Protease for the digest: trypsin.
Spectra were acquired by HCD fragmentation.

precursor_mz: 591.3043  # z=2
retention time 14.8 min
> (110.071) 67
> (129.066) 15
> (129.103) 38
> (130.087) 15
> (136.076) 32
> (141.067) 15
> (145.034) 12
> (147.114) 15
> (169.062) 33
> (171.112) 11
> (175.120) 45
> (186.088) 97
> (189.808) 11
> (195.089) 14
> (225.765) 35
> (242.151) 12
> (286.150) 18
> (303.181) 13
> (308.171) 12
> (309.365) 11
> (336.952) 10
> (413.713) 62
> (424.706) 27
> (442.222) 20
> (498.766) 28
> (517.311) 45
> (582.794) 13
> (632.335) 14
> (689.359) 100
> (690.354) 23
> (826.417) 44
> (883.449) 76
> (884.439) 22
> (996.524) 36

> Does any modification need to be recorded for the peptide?
No modification to report.

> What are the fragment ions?
110.071 Imm-H, 169.062 b(2)-NH3, 171.112 internal LG, 175.120 y(1), 186.088 b(2), 195.089 internal GH, 242.151 internal QL, 286.150 y(2)-NH3, 303.181 y(2), 308.171 internal LGH, 413.713 y(7)^2, 442.222 y(8)^2, 498.766 y(9)^2, 517.311 y(4), 582.794 p-NH3^2, 632.335 y(5), 689.359 y(6), 826.417 y(7), 883.449 y(8), 996.524 y(9)

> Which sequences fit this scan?
GQLGHGDTLQR (very high)

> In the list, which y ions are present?
y1, y2, y4, y5, y6, y7, y8 and y9.

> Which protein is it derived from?
Uncharacterized protein (CFC21_025796, A0A9R1EJ90), residues 87 to 97; number of other genes with the same peptide: 6.

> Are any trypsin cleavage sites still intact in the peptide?
No.

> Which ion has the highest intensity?
That's y(6) at m/z 689.359, in other words the last 6 residues (GDTLQR), charge 1+.